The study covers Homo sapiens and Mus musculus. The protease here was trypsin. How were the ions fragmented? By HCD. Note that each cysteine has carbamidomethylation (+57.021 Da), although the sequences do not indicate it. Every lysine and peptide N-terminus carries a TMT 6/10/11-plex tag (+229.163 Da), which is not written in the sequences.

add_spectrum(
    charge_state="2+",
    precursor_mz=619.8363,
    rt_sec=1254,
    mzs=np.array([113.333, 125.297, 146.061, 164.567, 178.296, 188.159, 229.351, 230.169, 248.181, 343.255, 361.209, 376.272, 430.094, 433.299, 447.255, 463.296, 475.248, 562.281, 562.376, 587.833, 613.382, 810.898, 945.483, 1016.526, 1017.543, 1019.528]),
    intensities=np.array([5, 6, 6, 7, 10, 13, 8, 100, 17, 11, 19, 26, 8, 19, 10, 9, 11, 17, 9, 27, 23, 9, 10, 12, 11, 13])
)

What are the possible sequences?
MNSPM[Oxidation]GK - confident

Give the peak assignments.
mz,ion
376.272,y1
433.299,y2
361.209,b1
475.248,b2
562.281,b3
613.382,y4-64
447.255,a2
587.833,prec-64^2
230.169,cleaved tag

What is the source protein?
Alpha-N-acetylneuraminide alpha-2,8-sialyltransferase (ST8SIA1, Q92185, Homo sapiens), residues 97 to 103; it is shared, with other genes numbering 1.

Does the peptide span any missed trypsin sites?
Count: 0.

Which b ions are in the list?
b1, b2 and b3.